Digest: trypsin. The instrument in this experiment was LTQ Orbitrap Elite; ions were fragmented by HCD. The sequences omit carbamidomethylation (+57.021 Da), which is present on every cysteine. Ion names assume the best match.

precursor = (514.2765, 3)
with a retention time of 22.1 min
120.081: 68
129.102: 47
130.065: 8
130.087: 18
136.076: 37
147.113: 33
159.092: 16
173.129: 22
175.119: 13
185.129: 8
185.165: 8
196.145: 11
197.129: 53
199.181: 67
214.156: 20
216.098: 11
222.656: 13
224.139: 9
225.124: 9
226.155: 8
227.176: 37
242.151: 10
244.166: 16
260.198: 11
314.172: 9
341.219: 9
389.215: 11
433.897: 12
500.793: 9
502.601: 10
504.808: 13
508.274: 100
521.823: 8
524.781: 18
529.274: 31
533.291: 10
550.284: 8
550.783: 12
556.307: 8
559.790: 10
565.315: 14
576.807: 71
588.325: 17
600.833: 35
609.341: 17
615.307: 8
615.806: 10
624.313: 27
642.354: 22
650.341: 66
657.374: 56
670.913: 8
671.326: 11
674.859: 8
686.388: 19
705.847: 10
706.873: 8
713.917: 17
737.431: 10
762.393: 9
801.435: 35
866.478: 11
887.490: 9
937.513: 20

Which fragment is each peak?
y1 +K (147.113), y2 +L (260.198), y4 +WY (609.341), y5 +K (737.431), y6 +E (866.478), y7 +A (937.513), y8^2 +Q (533.291), y9^2 +S (576.807), y10^2 +F (650.341), y10^3 (433.897), b2 +QL (242.151), b3 +F (389.215), b9^2 (559.790), y1-H2O (129.102), y1-NH3 (130.087), y8-NH3^2 (524.781), b2-H2O (224.139), b2-NH3 (225.124), b9-H2O^2 (550.783), a2 (214.156), prec-H2O^3 (508.274), int(SQ) (216.098), Imm-F (120.081), Imm-Y (136.076), Imm-W (159.092)

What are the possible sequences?
QLFSQAEKWYLK
Probability correct: 99%
Other possibilities: -